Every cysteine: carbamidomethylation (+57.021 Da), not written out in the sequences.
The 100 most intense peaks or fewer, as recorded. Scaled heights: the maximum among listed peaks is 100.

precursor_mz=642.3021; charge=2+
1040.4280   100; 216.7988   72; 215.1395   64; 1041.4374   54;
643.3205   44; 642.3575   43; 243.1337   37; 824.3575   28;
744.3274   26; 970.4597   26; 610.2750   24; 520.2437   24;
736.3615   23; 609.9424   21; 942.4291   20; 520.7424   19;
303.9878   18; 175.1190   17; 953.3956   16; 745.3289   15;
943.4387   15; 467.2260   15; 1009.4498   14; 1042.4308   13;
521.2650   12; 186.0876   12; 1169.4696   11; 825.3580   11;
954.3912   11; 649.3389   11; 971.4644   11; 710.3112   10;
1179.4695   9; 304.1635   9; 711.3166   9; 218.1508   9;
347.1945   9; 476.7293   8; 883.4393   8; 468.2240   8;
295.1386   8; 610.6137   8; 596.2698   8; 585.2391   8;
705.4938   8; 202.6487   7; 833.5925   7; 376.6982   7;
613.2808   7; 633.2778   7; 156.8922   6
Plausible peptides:
1. GAGQSFSQGTTSR: 99%
Mass error: -0.4 ppm
Backbone bonds with an ion: 6 of 12
Protein match: Catenin delta 2 (CTNND2, A0A3Q1M8I2)
Species: Bos taurus
Order taken from the database: G1-G3, S7-Q8, G9-S12
Assigned peaks: 175.1190 y1+ +R, 521.2650 y5+, 736.3615 y7+ +SQ, 883.4393 y8+ +F, 970.4597 y9+ +S, 186.0876 b3+ +GAG, 476.7293 y9-H2O++, 971.4644 y9+ iso1

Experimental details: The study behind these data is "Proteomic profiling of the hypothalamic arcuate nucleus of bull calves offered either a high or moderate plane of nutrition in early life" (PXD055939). Origin (species): Bos taurus. The sample: material: hypothalamic arcuate nucleus. The digesting enzyme was trypsin. MS instrument: Q Exactive HF | fragmentation: HCD.